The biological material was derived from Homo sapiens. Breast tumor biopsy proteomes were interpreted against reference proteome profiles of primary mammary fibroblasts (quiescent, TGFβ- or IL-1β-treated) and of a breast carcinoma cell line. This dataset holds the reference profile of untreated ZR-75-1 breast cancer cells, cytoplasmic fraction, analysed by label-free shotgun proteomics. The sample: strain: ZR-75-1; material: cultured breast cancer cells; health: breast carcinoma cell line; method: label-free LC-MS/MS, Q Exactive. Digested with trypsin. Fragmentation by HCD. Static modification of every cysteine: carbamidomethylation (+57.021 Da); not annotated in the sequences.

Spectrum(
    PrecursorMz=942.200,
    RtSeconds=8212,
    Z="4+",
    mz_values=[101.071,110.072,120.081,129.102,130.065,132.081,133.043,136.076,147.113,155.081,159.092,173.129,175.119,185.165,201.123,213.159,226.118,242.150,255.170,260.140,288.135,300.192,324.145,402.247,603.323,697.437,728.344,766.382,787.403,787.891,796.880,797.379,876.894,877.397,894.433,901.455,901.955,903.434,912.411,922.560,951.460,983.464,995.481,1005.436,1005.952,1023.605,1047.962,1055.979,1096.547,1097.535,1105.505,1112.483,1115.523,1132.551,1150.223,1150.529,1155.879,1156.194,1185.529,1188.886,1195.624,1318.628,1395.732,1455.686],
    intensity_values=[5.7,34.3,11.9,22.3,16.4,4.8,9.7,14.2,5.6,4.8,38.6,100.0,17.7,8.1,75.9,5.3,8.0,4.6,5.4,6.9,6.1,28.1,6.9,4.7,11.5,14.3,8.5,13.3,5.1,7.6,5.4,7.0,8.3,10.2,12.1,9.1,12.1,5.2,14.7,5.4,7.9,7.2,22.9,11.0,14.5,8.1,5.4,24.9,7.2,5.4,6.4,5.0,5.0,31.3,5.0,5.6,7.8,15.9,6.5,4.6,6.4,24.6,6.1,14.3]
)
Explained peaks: 175.119 y1 +R, 402.247 y3 +NI, 603.323 y5 +SN, 766.382 y6 +Y, 894.433 y7 +Q, 995.481 y8 +T, 1132.551 y9 +H, 1318.628 y10 +W, 1455.686 y11 +H, 728.344 y11++, 796.880 y12++ +H, 876.894 y13++ +C, 912.411 y14++ +A, 1005.436 y15++ +W, 1055.979 y16++ +T, 1105.505 y17++ +V, 1185.529 y18++ +C, 1155.879 y27+++, 1188.886 y28+++ +V, 201.123 b2 +SL, 300.192 b3 +V, 697.437 b6 +LQR, 922.560 b8 +PQ, 1023.605 b9 +T, 1395.732 b12 +WAD, 1115.523 y9-NH3, 173.129 a2, 185.165 int LV-CO, 213.159 int LV, 226.118 int PQ, 242.150 int LQ, 260.140 int TW-CO, 288.135 int TW, 324.145 int HW, 101.071 immonium Q, 110.072 immonium H, 133.043 immonium C(cam), 136.076 immonium Y, 159.092 immonium W, 797.379 y12++ 13C, 877.397 y13++ 13C
Hits:
* SLVLQRPQTWADCVTWACHHWHTQYSNNIR picked at isotope +1 (high)
Modified residues: only the fixed ones
Elemental formula: C166H242N52O46S2
Theoretical neutral mass: 3763.7637 Da
Protein: Ubiquitin-like modifier-activating enzyme 1 (UBA1, P22314)
Organism: Homo sapiens
Observed mass: 3764.771 Da (M+1 peak)